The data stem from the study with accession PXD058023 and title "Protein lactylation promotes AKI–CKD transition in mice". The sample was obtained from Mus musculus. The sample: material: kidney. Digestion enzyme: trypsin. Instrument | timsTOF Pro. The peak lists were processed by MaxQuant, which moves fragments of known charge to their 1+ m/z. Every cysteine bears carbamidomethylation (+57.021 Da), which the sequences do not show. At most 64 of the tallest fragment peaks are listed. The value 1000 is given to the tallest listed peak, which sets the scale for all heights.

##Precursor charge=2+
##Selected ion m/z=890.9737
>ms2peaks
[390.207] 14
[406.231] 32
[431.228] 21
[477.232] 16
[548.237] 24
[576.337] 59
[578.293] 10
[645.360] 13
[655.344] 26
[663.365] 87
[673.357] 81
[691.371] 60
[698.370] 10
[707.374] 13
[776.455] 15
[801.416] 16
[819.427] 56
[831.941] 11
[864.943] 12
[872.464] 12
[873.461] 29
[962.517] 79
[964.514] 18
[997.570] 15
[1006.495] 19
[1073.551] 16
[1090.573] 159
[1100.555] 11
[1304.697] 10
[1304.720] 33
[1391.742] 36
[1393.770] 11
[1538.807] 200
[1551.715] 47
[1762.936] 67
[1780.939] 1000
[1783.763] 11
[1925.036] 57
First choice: EIFSK(+86.04)QADLSGITGTK, probability 0.90
Mods: hydroxyisobutyrylation on K5 | Chemical formula: C78H129N19O28 | Calculated monoisotopic mass: 1779.9254 Da | Precursor error: +4.2 ppm | Share of listed intensity explained: 83% | Backbone bonds with an ion: 9 of 15 | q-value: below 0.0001
Assignments:
406.231	y4
576.337	y6
663.365	y7
776.455	y8
962.517	y10
1090.573	y11
1304.697	y12
1391.742	y13
1538.807	y14
390.207	b3
477.232	b4
691.371	b5
819.427	b6
645.360	y7-H2O
873.461	y9-H2O
1073.551	y11-NH3
673.357	b5-H2O
801.416	b6-H2O
872.464	b7-H2O
1100.555	b9-H2O
1780.939	parent